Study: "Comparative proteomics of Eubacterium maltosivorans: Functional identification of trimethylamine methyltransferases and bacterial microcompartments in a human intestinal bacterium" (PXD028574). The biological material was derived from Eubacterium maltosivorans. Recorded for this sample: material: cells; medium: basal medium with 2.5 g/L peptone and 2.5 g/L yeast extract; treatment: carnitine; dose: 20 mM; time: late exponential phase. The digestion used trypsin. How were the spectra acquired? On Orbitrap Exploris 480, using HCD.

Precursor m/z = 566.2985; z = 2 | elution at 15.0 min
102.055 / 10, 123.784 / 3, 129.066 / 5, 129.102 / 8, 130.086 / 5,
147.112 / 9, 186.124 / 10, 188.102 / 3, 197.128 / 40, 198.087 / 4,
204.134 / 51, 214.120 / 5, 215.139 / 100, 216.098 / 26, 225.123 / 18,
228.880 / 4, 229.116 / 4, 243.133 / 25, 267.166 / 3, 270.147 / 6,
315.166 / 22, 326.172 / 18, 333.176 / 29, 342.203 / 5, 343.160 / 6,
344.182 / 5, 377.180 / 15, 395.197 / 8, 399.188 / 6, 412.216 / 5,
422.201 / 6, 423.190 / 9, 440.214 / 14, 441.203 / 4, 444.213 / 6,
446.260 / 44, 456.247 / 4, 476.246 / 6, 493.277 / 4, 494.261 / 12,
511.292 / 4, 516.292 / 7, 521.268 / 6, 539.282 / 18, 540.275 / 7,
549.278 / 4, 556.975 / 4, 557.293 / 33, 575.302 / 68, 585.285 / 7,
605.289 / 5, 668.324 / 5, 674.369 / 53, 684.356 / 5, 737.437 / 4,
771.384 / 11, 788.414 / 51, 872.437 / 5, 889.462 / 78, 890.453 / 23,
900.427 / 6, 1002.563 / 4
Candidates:
1. ELTNVELEGK, confident, 99%
Elemental formula: C48H82N12O19 | Theoretical neutral mass: 1130.5819 Da | Error: +0.5 ppm | Share of listed intensity explained: 77% | Cleavages seen: 8 of 9 | Source protein: Large ribosomal subunit protein uL29 (rpmC, A0A4P9CA82) | Position in protein: 8-17 | Protein's organism: Eubacterium maltosivorans
Marked peaks: a1 = 102.055 | y1-18 = 129.102 | y1-17 = 130.086 | y1 = 147.112 | y2-18 = 186.124 | int. TN-28 = 188.102 | int. TN-18 = 198.087 | y2 = 204.134 | int. NV = 214.120 | a2 = 215.139 | int. TN = 216.098 | b2-18 = 225.123 | int. VE = 229.116 | b2 = 243.133 | y3-18 = 315.166 | b3-18 = 326.172 | y3 = 333.176 | int. VEL = 342.203 | int. NVE = 343.160 | b3 = 344.182 | b4-18 = 440.214 | b4-17 = 441.203 | y4 = 446.260 | int. NVEL = 456.247 | b5-18 = 539.282 | b5 = 557.293 | y5 = 575.302 | b6-18 = 668.324 | y6 = 674.369 | y7-17 = 771.384 | y7 = 788.414 | y8-17 = 872.437 | y8 = 889.462